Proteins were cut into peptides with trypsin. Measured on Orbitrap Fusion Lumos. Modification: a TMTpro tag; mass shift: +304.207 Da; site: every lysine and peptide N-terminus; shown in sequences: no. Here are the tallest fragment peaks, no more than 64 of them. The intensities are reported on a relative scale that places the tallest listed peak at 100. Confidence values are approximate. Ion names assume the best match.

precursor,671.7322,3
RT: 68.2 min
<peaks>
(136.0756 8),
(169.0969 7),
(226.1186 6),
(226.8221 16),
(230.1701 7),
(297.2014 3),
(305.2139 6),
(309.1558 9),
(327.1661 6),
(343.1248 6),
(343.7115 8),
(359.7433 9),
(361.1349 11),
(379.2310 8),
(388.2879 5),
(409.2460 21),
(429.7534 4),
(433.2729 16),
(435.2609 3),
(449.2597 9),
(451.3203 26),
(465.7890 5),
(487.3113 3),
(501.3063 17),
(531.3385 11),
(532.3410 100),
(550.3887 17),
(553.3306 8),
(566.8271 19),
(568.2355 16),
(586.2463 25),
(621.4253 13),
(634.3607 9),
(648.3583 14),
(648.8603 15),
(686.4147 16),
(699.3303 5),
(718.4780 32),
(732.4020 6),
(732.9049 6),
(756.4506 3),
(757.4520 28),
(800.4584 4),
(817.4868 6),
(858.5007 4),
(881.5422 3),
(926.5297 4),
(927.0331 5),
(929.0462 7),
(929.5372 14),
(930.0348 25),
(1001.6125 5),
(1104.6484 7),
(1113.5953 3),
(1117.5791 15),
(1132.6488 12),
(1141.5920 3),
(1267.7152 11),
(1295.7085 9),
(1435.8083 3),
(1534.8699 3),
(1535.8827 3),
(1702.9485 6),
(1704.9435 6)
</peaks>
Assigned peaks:
y1 +K	451.3203
y2 +V	550.3887
y3 +A	621.4253
y4 +P	718.4780
y4++	359.7433
y5 +Y	881.5422
b1 +Q	433.2729
b4 +RID	817.4868
b4++	409.2460
b5++ +L	465.7890
b6 +A	1001.6125
b6++	501.3063
b7 +M	1132.6488
b7++	566.8271
b8 +Y	1295.7085
b8++	648.3583
b10++ +PA	732.4020
b4-NH3	800.4584
a7	1104.6484
a8	1267.7152
Y immonium	136.0756
intact tag	305.2139
b8++ M+1	648.8603
b10++ M+1	732.9049
Ranking:
  QRIDLAMYPAVK, probability 99%
Theoretical neutral mass: 2012.1738 Da
Precursor error: +0.5 ppm
Explained intensity: 40%
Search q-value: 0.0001
Neutral mass: 2012.175 Da
Order taken from the database: R2-D4